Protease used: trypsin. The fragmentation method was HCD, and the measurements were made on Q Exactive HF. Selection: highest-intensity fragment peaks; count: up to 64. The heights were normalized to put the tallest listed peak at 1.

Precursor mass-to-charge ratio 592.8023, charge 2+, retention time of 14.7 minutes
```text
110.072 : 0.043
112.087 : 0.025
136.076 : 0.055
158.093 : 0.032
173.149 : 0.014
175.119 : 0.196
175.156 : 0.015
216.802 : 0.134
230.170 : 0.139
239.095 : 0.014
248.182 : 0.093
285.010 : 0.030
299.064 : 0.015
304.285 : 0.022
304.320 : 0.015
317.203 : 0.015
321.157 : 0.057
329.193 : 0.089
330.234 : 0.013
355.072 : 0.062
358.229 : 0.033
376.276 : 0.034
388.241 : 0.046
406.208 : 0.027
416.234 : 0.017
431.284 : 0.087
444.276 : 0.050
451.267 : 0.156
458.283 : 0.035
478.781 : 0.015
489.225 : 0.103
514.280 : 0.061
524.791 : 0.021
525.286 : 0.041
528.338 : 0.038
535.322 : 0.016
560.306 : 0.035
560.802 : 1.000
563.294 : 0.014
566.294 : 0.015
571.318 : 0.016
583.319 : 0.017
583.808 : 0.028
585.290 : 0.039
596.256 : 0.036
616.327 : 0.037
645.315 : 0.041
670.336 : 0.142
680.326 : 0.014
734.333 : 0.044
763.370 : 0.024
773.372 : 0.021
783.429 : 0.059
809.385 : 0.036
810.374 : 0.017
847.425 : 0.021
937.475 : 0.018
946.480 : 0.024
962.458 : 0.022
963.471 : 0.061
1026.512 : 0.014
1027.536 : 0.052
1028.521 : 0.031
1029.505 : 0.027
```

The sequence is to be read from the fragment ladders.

The precursor m/z of 592.8023 at charge 2+ translates to a neutral mass of 1183.590 Da.

Take water plus a proton (19.018) as the start and read the y series from the C-terminus:
y1 175.119: +156.101 = R
y3 451.267: +276.148 = a gap, perhaps L/I + Y
y4 566.294: +115.027 = D
Whole peptide (MH+) minus the last y ion: 618.30 = an unread stretch

b ladder, starting at 1.007 for a proton, read from the N-terminus:
b1 358.229: +357.222 = Q with the terminal +229.16
b? 734.333: +376.104 = an unread stretch
b? 847.425: +113.092 = L/I
Step from the last b ion to MH+ less water: 319.16 = a gap, perhaps R + Y

Across the two ladders, b 358.229 to the complement of y 566.294: 261.08 = a gap, perhaps C(+57.02) + T, or M(+15.99) + N
Across the two ladders, b 847.425 to the complement of y 175.119: 163.06 = Y

That gives [TMT6plex]-Q[261.08]DLYR; these steps do not settle the rest. Any L could be I.

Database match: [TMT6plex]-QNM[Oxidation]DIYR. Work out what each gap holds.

261.08 = NM[Oxidation] (calculated 261.078)
The whole peptide comes to 1183.586 Da, against 1183.590 measured.

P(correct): 0.99
Assigned peaks: 175.119: y(1), 451.267: y(3), 566.294: y(4), 358.229: b(1), 734.333: b(4), 847.425: b(5), 158.093: y(1)-NH3, 321.157: y(2)-NH3, 763.370: y(6)-CH4SO, 670.336: b(4)-CH4SO, 946.480: b(6)-CH4SO, 330.234: a(1), 444.276: a(2), 560.802: p-CH4SO²⁺, 112.087: R-NH3 immonium, 136.076: Y immonium, 230.170: cleaved tag